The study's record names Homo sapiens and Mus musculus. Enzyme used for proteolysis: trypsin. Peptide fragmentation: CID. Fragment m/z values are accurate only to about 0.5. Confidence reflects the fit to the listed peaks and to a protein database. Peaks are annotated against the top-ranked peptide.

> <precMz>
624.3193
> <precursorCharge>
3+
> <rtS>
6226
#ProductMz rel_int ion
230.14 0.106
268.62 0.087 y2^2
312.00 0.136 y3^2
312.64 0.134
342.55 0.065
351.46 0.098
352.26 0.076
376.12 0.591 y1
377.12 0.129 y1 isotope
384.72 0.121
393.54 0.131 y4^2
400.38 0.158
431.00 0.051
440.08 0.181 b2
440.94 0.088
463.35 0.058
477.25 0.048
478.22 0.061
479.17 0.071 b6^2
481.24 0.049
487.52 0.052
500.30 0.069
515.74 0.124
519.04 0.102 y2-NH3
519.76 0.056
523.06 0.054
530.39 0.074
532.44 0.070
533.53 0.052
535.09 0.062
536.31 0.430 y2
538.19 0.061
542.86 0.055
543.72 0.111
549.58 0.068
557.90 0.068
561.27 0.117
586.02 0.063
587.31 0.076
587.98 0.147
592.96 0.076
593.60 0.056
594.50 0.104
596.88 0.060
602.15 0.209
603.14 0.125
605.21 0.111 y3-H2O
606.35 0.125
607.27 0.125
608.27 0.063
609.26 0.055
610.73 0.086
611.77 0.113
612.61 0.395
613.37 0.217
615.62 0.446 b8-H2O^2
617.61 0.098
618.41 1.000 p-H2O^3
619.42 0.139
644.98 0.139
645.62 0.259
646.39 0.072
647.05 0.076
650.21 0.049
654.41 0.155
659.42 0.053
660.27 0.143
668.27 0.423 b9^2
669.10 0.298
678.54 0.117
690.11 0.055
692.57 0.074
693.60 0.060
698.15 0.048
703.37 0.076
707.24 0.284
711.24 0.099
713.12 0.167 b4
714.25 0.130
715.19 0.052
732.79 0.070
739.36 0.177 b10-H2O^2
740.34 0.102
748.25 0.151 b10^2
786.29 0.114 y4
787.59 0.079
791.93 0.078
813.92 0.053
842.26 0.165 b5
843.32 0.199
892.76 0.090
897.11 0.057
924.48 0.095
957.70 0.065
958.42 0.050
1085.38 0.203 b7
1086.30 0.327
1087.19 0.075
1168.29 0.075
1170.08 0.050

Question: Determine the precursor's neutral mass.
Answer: By the relation M = (m/z − 1.00728) × 3, M is 1869.936 Da.

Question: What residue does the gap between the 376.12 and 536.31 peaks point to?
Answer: Measured gap 160.19 versus residue mass 160.03: a match to cysteine (C) with carbamidomethylation.

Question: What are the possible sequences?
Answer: (tmt)-PISWEDQYSC(cam)K(tmt), almost certain, 99%